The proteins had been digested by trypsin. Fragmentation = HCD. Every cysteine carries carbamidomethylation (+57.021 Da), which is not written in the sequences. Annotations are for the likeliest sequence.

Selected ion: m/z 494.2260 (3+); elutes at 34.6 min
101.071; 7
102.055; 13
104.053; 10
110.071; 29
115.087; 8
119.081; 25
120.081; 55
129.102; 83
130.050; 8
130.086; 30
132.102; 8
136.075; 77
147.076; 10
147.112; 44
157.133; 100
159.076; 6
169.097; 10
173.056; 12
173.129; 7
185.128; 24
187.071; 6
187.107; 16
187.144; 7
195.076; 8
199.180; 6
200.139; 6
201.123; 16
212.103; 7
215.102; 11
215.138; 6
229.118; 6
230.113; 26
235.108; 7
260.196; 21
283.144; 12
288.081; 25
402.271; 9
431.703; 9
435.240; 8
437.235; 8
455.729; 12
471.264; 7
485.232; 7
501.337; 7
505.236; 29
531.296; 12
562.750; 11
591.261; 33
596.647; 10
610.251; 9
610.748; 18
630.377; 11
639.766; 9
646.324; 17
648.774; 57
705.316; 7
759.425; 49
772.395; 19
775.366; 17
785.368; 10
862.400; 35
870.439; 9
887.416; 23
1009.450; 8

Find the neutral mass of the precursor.
With 1.00728 as the proton mass, (m/z − 1.00728) × 3 = 1479.656 Da.

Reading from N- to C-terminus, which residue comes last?
Lysine, symbol K.

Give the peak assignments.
[(147.112, "y1 +K"), (531.296, "y4 +NRN"), (646.324, "y5 +D"), (775.366, "y6 +E"), (862.400, "y7 +S"), (431.703, "y7++"), (505.236, "y8++ +F"), (562.750, "y9++ +D"), (591.261, "y10++ +G"), (648.774, "y11++ +D"), (705.316, "y12++ +L"), (185.128, "b2 +AL"), (129.102, "y1-H2O"), (130.086, "y1-NH3"), (639.766, "y11-H2O++"), (157.133, "a2"), (173.056, "internal DG"), (201.123, "internal LD-CO"), (229.118, "internal LD"), (235.108, "internal FS"), (288.081, "internal DGD"), (102.055, "imm E"), (120.081, "imm F")]

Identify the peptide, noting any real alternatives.
ALDGDFSEDNRNK, near certain, 99%
Likely interfering peptide: TQEEVAALK (2+), giving b2 230.113, y2 260.196, y4 402.271, y5 501.337, y6 630.377, y7 759.425